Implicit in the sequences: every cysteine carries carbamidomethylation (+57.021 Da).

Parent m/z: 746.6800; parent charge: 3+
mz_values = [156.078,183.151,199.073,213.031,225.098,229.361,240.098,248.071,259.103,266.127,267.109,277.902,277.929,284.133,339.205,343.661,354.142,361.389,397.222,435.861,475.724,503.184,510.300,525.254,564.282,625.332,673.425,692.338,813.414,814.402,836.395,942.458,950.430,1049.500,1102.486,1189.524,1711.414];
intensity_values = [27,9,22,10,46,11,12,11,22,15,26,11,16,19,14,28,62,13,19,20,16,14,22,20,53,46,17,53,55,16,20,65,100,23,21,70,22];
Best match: SHEPIQSGNVSCESTDLIQH
Probability correct: 0.99
Modifications: only the fixed ones
Share of listed intensity explained: 79%
Protein match: Zinc finger protein 460 (ZNF460, Q14592)
Location: 503-522
Species: Homo sapiens
Neutral mass: 2237.018 Da
Stretches of unproven order: S1-H2, P4-I5, S7-G8, S14-T15
Fragment assignments:
y(1)	156.078
y(2)	284.133
y(3)	397.222
y(4)	510.300
y(5)	625.332
y(7)	813.414
y(8)	942.458
y(9)	1102.486
y(10)	1189.524
b(2)	225.098
b(3)	354.142
b(5)	564.282
b(6)	692.338
b(8)	836.395
b(9)	950.430
b(9)(2+)	475.724
b(10)	1049.500
b(10)(2+)	525.254
y(2)-H2O	266.127
y(2)-NH3	267.109
int. SC	248.071
int. SGN	259.103
int. PIQ	339.205

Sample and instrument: Organism(s): Homo sapiens. Recorded for this sample: material: cultured cells; fraction: HILIC fraction 14. Fragmentation by HCD.